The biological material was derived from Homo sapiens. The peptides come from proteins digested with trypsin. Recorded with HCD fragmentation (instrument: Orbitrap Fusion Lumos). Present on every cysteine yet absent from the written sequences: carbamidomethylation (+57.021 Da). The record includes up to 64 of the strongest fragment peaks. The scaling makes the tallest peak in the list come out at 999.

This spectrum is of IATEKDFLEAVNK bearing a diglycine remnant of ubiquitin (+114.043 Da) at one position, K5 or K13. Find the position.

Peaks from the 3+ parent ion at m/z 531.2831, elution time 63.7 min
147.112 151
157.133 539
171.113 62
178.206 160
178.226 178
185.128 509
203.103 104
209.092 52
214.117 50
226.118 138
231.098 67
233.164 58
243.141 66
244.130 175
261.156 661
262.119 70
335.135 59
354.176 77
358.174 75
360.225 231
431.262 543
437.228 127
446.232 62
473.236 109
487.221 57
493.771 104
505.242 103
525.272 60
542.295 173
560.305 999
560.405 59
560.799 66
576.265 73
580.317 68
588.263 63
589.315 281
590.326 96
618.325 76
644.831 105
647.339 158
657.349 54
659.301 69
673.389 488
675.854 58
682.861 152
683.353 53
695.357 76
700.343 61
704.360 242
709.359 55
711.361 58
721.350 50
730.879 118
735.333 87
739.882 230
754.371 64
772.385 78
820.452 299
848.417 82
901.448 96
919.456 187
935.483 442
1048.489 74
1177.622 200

The site that agrees with y4 at 431.262, y5 at 560.305 and y6 at 673.389 is K5 and not K13. It is on K5, making the peptide IATEK[GG]DFLEAVNK.

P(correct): 99%
Identified fragments: {"147.11": "y1", "261.16": "y2", "360.23": "y3", "431.26": "y4", "560.31": "y5", "673.39": "y6", "820.45": "y7", "935.48": "y8", "1177.62": "y9", "589.32": "y9(2+)", "704.36": "y11(2+)", "739.88": "y12(2+)", "185.13": "b2", "772.39": "b6", "919.46": "b7", "244.13": "y2-NH3", "542.30": "y5-H2O", "644.83": "y10-H2O(2+)", "695.36": "y11-H2O(2+)", "730.88": "y12-H2O(2+)", "754.37": "b6-H2O", "901.45": "b7-H2O", "157.13": "a2", "171.11": "internal AV", "203.10": "internal TE-CO", "214.12": "internal VN", "231.10": "internal TE", "358.17": "internal K[GG]D", "473.24": "internal TEK[GG]", "505.24": "internal K[GG]DF", "588.26": "internal TEK[GG]D", "618.33": "internal K[GG]DFL"}